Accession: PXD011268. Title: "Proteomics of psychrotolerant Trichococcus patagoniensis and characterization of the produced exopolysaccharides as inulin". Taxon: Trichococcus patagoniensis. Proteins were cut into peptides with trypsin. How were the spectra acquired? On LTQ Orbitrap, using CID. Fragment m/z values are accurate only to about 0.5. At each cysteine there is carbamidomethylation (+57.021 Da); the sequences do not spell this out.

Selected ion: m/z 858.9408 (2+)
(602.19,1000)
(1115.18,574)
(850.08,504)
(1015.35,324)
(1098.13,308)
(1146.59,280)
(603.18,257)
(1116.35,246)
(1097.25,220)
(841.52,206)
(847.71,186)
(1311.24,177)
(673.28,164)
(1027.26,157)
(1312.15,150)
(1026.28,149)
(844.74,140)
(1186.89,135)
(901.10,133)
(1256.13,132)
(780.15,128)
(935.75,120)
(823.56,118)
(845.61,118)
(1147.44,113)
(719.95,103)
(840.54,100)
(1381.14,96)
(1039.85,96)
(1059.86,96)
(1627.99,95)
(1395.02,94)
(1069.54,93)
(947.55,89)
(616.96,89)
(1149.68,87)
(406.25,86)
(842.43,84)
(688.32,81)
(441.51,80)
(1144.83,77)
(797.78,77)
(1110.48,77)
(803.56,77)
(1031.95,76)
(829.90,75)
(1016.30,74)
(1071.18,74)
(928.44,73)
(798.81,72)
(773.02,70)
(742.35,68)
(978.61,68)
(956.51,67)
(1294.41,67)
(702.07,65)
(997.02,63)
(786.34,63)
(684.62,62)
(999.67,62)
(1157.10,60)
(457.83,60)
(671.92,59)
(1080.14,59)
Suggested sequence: QIDTIMNDLAPVMQK - almost certain
Chemical formula: C73H125N19O24S2
Error: +4.9 ppm
Share of listed intensity explained: 50%
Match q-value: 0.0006
From protein: Oligopeptidase F (C8U37_11454, A0A2T5IHP8)
Protein positions: 271-285
Observed mass: 1715.867 Da
Explained peaks:
(602.19,1000) = y5
(1115.18,574) = b10
(850.08,504) = precursor-H2O++
(1015.35,324) = y9
(1098.13,308) = unassigned
(1146.59,280) = y10
(603.18,257) = y5 13C
(1116.35,246) = b10 13C
(1097.25,220) = b10-H2O
(841.52,206) = unassigned
(847.71,186) = unassigned
(1311.24,177) = unassigned
(673.28,164) = y6
(1027.26,157) = b9-NH3
(1312.15,150) = unassigned
(1026.28,149) = b9-H2O
(844.74,140) = unassigned
(1186.89,135) = unassigned
(901.10,133) = y8
(1256.13,132) = unassigned
(780.15,128) = unassigned
(935.75,120) = unassigned
(823.56,118) = unassigned
(845.61,118) = unassigned
(1147.44,113) = y10 13C
(719.95,103) = unassigned
(840.54,100) = unassigned
(1381.14,96) = unassigned
(1039.85,96) = unassigned
(1059.86,96) = unassigned
(1627.99,95) = unassigned
(1395.02,94) = unassigned
(1069.54,93) = unassigned
(947.55,89) = unassigned
(616.96,89) = unassigned
(1149.68,87) = unassigned
(406.25,86) = y3
(842.43,84) = unassigned
(688.32,81) = unassigned
(441.51,80) = unassigned
(1144.83,77) = unassigned
(797.78,77) = unassigned
(1110.48,77) = unassigned
(803.56,77) = unassigned
(1031.95,76) = unassigned
(829.90,75) = unassigned
(1016.30,74) = y9 13C
(1071.18,74) = unassigned
(928.44,73) = unassigned
(798.81,72) = unassigned
(773.02,70) = unassigned
(742.35,68) = unassigned
(978.61,68) = unassigned
(956.51,67) = unassigned
(1294.41,67) = b12-NH3
(702.07,65) = b6
(997.02,63) = unassigned
(786.34,63) = y7
(684.62,62) = unassigned
(999.67,62) = unassigned
(1157.10,60) = unassigned
(457.83,60) = unassigned
(671.92,59) = y12-H2O++
(1080.14,59) = unassigned